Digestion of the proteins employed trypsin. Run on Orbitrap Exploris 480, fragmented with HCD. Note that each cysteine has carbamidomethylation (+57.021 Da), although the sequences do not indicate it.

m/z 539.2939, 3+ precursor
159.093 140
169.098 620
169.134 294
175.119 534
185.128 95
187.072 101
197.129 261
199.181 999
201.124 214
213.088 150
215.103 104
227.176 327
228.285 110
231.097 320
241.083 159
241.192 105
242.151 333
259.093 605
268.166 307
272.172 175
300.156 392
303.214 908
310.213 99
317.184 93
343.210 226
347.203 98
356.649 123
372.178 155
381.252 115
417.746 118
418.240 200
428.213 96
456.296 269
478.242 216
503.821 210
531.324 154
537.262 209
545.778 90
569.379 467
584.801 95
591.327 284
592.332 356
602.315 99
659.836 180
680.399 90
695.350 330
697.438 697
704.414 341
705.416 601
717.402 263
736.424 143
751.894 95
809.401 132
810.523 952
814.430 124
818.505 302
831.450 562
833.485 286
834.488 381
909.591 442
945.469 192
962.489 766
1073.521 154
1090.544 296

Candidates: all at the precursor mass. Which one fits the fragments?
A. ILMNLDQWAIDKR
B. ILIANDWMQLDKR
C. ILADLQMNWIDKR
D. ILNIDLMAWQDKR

Final answer: C, ILADLQMNWIDKR. The number of matched b and y ions is 7 for A, 7 for B, 14 for C and 6 for D.

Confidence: confident, 99%
Peak labels:
| m/z | ion |
|---|---|
| 159.093 | immonium W |
| 175.119 | y1 |
| 199.181 | a2 |
| 227.176 | b2 |
| 300.156 | internal LAD |
| 303.214 | y2 |
| 418.240 | y3 |
| 428.213 | internal ADLQ |
| 531.324 | y4 |
| 537.262 | y8-NH3^2+ |
| 545.778 | y8^2+ |
| 602.315 | y9^2+ |
| 659.836 | y10^2+ |
| 695.350 | y11^2+ |
| 717.402 | y5 |
| 751.894 | y12^2+ |
| 814.430 | y6-NH3 |
| 831.450 | y6 |
| 945.469 | y7-NH3 |
| 962.489 | y7 |
| 1073.521 | y8-NH3 |
| 1090.544 | y8 |
Probably co-isolated: APVLQLLAPR/2 at m/z 539.34, with b2 169.098, b3 268.166, y2 272.172, y3 343.210, b4 381.252, y4 456.296, y5 569.379, y6 697.438, y7 810.523, y8 909.591